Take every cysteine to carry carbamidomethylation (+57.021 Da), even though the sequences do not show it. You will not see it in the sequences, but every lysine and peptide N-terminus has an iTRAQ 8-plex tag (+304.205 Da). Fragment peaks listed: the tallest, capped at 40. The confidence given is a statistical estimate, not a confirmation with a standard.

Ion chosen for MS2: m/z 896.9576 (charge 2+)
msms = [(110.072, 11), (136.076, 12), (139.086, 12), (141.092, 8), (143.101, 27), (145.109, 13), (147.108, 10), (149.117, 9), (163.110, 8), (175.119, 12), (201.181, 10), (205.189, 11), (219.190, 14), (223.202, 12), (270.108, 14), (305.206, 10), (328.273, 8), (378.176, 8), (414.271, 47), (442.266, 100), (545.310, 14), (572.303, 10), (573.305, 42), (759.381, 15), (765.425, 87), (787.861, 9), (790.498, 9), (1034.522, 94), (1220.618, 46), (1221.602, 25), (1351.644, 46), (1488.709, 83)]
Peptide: HMWPGDLSAVYGR - 90%
Modifications: only the fixed ones
Formula: C74[13C]7H121N22[15N]O21S
Monoisotopic mass: 1791.9033 Da
Mass error: -1.5 ppm
Neutral mass: 1791.901 Da
Order not fixed by the main ion series: P4-D6, L7-G12
Assignments: 442.27 b1 | 1034.52 y10 | 765.43 y7 | 414.27 a1 | 1351.64 y12 | 1220.62 y11 | 573.31 b2 | 759.38 b3 | 545.31 a2 | 270.11 internal-PGD | 175.12 y1 | 136.08 Imm-Y | 110.07 Imm-H | 378.18 y3-NH3

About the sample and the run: Proteins were subjected to digestion with trypsin. The measurements were made on Q Exactive.